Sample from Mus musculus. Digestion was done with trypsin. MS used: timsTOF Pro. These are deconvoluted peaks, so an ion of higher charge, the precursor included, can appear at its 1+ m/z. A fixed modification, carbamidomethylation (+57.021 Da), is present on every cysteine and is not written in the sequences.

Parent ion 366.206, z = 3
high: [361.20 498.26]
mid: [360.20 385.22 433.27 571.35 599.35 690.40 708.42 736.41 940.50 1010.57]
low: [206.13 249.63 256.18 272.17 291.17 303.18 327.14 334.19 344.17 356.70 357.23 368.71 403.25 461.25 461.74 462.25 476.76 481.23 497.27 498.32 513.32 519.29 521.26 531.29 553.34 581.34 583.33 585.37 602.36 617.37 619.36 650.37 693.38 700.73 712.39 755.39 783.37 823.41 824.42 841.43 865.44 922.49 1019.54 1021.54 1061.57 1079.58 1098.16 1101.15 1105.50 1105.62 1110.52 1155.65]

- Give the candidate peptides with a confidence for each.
  RVEK[+86.0368]HWR
Match confidence: probable

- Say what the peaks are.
  y2+	361.20
y3+	498.26
y3++	249.63
y4+	712.39
y4++	356.70
y5+	841.43
y6+	940.50
b2+	256.18
b3+	385.22
b4+	599.35
b5+	736.41
b5++	368.71
b6+	922.49
b6++	461.74
y2-NH3+	344.17
y3-NH3+	481.23
y5-H2O+	823.41
b4-H2O+	581.34
b4-H2O++	291.17
a3+	357.23
a4+	571.35
a5+	708.42
p-H2O+++	360.20

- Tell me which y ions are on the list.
  y2, y3, y4, y5 and y6.

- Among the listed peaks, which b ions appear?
  b2, b3, b4, b5 and b6.

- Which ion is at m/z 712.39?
  m/z 712.39 is assigned as y4+, that is, the last 4 residues (KHWR), charge 1+.

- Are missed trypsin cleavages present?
  Number missed: 1, directly after R1.